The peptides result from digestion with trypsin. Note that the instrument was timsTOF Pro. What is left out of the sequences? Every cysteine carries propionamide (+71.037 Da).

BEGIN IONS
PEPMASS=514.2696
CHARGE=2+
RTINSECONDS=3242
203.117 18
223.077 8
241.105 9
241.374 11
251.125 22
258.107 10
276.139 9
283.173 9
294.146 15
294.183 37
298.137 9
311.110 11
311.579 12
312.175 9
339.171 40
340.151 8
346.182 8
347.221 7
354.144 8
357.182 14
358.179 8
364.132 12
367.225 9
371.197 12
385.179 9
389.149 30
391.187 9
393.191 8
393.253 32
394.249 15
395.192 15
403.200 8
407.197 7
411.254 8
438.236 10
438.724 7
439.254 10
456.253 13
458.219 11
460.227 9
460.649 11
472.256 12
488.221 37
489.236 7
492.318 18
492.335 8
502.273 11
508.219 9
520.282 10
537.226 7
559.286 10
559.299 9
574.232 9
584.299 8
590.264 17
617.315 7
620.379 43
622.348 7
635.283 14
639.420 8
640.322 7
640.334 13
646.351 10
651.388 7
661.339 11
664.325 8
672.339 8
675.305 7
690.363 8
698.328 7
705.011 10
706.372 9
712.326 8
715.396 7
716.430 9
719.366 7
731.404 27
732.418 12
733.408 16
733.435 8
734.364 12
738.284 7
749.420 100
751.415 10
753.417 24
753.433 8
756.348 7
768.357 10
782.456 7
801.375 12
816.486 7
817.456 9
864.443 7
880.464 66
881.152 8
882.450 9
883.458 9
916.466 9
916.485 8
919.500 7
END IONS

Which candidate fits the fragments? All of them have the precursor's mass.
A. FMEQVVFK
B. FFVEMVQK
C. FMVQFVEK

A - FMEQVVFK. Matched ions (b and y): 8 for A, 1 for B and 2 for C.

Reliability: 99%
Labelled peaks: 251.125 a2, 294.183 y2, 339.171 EQV-H2O internal, 357.182 EQV internal, 389.149 MEQ internal, 393.253 y3, 488.221 MEQV internal, 492.318 y4, 620.379 y5, 635.283 b5, 731.404 y6-H2O, 734.364 b6, 749.420 y6, 880.464 y7